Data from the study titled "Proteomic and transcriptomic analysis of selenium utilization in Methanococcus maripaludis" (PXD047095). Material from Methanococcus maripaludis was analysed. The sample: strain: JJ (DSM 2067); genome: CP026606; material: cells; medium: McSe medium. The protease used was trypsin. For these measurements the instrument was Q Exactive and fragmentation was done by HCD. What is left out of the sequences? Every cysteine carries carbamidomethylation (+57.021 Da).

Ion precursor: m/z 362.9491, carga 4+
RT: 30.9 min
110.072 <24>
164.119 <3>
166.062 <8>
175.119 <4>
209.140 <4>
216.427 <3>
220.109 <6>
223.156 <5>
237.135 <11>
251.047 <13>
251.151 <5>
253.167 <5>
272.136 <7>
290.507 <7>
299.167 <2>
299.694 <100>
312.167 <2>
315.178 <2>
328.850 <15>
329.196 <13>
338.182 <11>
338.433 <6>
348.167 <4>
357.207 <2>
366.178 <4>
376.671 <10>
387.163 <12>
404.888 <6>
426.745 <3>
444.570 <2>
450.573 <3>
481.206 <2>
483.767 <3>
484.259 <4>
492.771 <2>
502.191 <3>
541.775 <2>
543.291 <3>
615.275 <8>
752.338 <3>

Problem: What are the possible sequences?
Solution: VHLDDRDIRPGR
Confidence in the match: 0.99

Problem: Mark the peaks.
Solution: 110.072 -> Imm-H, 175.119 -> y1, 209.140 -> a2, 223.156 -> int HL-CO, 237.135 -> b2, 251.151 -> int HL, 272.136 -> int DR, 290.507 -> y7 3+, 299.694 -> y5 2+, 312.167 -> y3-NH3, 328.850 -> y8 3+, 329.196 -> y3, 338.182 -> y11 4+, 338.433 -> y11 4+ M+1, 357.207 -> y6 2+, 366.178 -> int HLD, 387.163 -> int DDR, 404.888 -> y10 3+, 426.745 -> y7-NH3 2+, 450.573 -> y11 3+, 481.206 -> int HLDD, 483.767 -> y8-H2O 2+, 484.259 -> y8-NH3 2+, 492.771 -> y8 2+, 502.191 -> int DDRD, 541.775 -> y9-NH3 2+